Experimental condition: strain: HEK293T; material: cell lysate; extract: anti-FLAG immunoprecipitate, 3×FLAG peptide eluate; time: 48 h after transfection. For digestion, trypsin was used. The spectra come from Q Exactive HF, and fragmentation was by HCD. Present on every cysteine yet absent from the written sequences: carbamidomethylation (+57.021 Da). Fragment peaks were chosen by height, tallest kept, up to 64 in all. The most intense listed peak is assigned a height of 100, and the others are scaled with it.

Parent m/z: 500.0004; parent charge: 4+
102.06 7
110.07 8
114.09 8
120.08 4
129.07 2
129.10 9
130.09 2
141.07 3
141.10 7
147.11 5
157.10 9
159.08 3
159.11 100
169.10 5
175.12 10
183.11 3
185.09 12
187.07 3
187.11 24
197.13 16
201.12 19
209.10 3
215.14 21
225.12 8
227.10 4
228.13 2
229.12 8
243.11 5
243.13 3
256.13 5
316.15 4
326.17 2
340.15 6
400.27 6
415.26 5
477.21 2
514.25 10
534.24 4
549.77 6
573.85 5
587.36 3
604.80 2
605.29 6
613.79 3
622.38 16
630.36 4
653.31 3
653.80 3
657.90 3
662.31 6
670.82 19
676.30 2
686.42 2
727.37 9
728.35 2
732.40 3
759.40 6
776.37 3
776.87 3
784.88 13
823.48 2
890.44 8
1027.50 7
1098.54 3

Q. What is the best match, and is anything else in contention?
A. SVELDLNQAHMEETPKR, high

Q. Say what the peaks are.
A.
159.11	a2
187.11	b2
215.14	int. EL-CO
670.82	y11++
201.12	int. VE-CO
784.88	y13++
175.12	y1
514.25	y8++
727.37	y12++
890.44	y7
110.07	imm. H
229.12	int. VE
225.12	int. EL-H2O
1027.50	y8
102.06	imm. E
662.31	y11-NH3++
759.40	y6
605.29	y10-NH3++
549.77	y9++
400.27	y3
169.10	b2-H2O
243.11	int. NQ
630.36	y5
316.15	b3
776.87	y13-NH3++ isotope
209.10	int. AH
1098.54	y9
776.37	y13-NH3++
243.13	int. EL
604.80	y10-H2O++
228.13	int. LN

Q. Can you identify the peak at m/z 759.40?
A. Peak m/z 759.40 -> y6: the last 6 residues (EETPKR), charge 1+.

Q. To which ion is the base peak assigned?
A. m/z 159.11 is assigned as a2, that is, the first 2 residues (SV), charge 1+, minus CO.

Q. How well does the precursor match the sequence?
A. Calculation gives m/z 499.9994, hence an error of +2.1 ppm.